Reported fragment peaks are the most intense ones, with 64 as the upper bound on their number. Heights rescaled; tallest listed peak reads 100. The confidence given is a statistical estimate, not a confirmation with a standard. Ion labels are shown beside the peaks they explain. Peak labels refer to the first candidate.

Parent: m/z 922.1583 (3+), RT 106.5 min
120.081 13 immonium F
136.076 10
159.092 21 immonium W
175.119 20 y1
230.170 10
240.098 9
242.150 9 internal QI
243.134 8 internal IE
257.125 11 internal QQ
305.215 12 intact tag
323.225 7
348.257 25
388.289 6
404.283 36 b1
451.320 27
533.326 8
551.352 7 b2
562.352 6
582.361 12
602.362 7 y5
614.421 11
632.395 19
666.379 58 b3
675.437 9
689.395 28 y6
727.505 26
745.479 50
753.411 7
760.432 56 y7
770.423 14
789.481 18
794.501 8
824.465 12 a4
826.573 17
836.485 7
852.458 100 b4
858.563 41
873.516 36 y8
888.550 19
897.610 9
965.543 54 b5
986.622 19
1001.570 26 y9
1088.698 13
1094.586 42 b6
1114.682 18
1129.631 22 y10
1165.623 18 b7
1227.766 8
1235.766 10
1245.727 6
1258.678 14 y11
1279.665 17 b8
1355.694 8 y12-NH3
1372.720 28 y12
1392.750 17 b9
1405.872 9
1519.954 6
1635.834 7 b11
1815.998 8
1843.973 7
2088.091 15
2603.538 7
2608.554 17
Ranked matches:
1. [TMTpro]-VFDWIEANLNEQQIASNTLVR | almost certain, 99%
Modifications: a TMTpro tag on the N-terminus | Molecular formula: C117[13C]7H195N31[15N]2O38 | Theoretical neutral mass: 2763.4516 Da | Precursor error: +0.5 ppm | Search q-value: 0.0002 | Measured neutral mass: 2763.453 Da | Order not fixed by the main ion series: N17-V20

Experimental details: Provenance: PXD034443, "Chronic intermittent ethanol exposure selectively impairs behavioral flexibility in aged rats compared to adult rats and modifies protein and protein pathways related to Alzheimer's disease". Species of origin: Rattus norvegicus. The sample: material: hippocampus; time: young adult (8 weeks old at start); tmt mix: ethanol gavage and water gavage rats; fraction: 9. Proteolysis: trypsin. Acquisition was done on Q Exactive HF.